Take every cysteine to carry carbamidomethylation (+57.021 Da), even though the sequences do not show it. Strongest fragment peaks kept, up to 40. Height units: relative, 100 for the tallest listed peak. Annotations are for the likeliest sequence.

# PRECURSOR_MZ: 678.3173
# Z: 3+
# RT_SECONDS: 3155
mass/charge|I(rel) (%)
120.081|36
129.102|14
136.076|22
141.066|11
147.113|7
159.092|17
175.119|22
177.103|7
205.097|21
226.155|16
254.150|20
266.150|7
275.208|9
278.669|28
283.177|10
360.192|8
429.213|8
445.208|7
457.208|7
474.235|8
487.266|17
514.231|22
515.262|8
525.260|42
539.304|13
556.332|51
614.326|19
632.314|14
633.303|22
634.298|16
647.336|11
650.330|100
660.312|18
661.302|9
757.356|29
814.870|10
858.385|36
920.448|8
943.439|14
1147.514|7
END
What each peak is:
175.119  y1
556.332  y4
278.669  y4++
525.260  y9++
757.356  y13++
814.870  y14++
858.385  y15++
943.439  y17++
205.097  b2
539.304  y4-NH3
1147.514  y10-NH3
177.103  a2
120.081  imm F
136.076  imm Y
Best candidate: FGISDSYVDGSSFDPQRR 99%
Modifications: none
Molecular formula: C88H129N25O31
Error: +0.7 ppm
Backbone bonds with an ion: 8 of 17
Observed mass: 2031.930 Da
Order taken from the database: S6-D9, G10-D14, P15-R17

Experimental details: Taxonomy: Homo sapiens. Ion dissociation was performed by HCD.